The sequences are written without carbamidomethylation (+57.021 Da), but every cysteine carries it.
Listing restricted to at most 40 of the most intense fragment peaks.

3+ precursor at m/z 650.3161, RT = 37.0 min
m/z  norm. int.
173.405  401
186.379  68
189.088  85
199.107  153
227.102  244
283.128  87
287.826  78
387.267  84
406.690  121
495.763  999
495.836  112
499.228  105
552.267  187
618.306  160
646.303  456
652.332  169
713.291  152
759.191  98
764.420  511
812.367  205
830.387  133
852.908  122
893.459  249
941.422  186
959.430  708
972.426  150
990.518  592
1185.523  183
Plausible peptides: {"FVDHFPSEPELVEEFK": "90%"}
Modified residues: none | Chemical formula: C92H129N19O28 | Monoisotopic mass: 1947.9254 Da | Matched intensity: 79% | Bond coverage: 7 of 15 | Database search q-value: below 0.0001 | Species: Ferrimicrobium acidiphilum | Precursor neutral mass: 1947.926 Da | Stretches of unproven order: F1-H4, P6-S7, L11-V12, E13-K16
Annotation: 199.107: int(EP-CO); 227.102: int(EP); 406.690: b7-H2O 2+; 495.763: y8 2+; 499.228: b4; 552.267: y4; 618.306: a5; 646.303: b5; 652.332: y11 2+; 764.420: y6; 812.367: b7-H2O; 830.387: b7; 893.459: y7; 941.422: b8-H2O; 959.430: b8; 990.518: y8; 1185.523: b10

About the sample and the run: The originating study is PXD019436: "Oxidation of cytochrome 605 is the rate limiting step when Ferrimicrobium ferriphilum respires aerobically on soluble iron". Sample source (organism): Ferrimicrobium acidiphilum DSM 19497. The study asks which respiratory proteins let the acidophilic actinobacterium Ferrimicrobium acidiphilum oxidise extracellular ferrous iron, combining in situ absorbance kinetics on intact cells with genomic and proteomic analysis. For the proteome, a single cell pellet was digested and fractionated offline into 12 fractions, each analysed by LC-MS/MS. Sample conditions: strain: DSM 19497; material: cells. The protease here was trypsin. Fragmentation: HCD; instrument: Orbitrap Fusion.